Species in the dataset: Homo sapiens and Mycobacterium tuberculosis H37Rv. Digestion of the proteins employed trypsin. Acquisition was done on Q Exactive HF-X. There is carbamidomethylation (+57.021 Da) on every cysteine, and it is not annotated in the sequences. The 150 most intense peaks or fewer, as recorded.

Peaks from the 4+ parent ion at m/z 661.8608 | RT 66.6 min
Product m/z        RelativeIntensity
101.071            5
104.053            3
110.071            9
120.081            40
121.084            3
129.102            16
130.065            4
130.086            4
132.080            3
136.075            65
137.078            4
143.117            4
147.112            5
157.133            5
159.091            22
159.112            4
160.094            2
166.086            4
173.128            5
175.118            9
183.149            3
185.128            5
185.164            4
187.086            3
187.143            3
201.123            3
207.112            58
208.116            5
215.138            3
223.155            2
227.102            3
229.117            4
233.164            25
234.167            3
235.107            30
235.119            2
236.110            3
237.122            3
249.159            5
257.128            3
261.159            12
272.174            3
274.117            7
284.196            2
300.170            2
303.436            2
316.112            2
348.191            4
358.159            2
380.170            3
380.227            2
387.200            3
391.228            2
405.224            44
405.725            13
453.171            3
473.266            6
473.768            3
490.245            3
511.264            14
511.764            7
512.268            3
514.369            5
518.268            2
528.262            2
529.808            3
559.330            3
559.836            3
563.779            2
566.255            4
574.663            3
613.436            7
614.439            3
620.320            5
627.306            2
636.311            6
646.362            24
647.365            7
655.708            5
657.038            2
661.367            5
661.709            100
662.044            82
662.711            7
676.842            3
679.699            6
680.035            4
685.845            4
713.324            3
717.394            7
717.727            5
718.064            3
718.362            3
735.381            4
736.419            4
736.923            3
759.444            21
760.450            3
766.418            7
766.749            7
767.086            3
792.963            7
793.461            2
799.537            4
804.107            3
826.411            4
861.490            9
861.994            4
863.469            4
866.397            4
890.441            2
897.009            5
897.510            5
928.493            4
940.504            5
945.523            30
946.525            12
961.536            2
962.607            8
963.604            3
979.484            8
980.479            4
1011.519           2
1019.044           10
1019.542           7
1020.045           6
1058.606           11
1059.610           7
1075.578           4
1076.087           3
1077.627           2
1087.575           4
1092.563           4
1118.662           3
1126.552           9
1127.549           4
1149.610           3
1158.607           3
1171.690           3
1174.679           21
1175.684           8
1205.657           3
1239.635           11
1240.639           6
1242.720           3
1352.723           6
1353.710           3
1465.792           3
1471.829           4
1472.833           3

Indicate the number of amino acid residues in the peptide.
Peptide length = 22 residues.

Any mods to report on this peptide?
The answer is no.

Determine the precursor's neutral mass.
2643.414 Da, i.e. (m/z − 1.00728) × 4.

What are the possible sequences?
AYIFIDEAHITQALIWLSQRQK [99%]

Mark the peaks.
101.071 imm Q; 110.071 imm H; 120.081 imm F; 121.084 imm F+i; 129.102 y1-H2O; 130.086 y1-NH3; 136.075 imm Y; 137.078 imm Y+i; 147.112 y1; 157.133 int AL-CO; 159.091 imm W; 160.094 imm W+i; 173.128 int LS-CO; 185.128 int AL; 187.143 int IT-CO; 201.123 int LS; 207.112 a2; 208.116 a2+i; 215.138 int IT; 229.117 int ID; 233.164 int IF-CO; 234.167 int IF-CO+i; 235.107 b2; 236.110 b2+i; 261.159 int IF; 272.174 int IW-CO; 300.170 int IW; 316.112 int DEA; 348.191 b3; 358.159 int IDE; 380.227 y6^2; 387.200 int WLS; 453.171 int DEAH; 473.266 y7^2; 473.768 y7^2+i; 529.808 y8^2; 559.330 y4; 574.663 y14^3; 646.362 y5; 647.365 y5+i; 679.699 y17^3; 680.035 y17^3+i; 717.394 y18^3; 717.727 y18^3+i; 718.064 y18^3+2i; 736.419 y12^2; 736.923 y12^2+i; 759.444 y6; 760.450 y6+i; 766.418 y19^3; 766.749 y19^3+i; 767.086 y19^3+2i; 792.963 y13^2; 793.461 y13^2+i; 804.107 y20^3; 861.490 y14^2; 861.994 y14^2+i; 897.009 y15^2; 897.510 y15^2+i; 928.493 y7-NH3; 945.523 y7; 946.525 y7+i; 961.536 y16^2; 1019.044 y17^2; 1019.542 y17^2+i; 1020.045 y17^2+2i; 1058.606 y8; 1059.610 y8+i; 1075.578 y18^2; 1076.087 y18^2+i; 1171.690 y9; 1205.657 y20^2; 1242.720 y10; 1471.829 y12; 1472.833 y12+i

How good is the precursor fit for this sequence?
The mass error is -1.2 ppm, as the calculated m/z is 661.8616.

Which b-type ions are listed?
b2 and b3.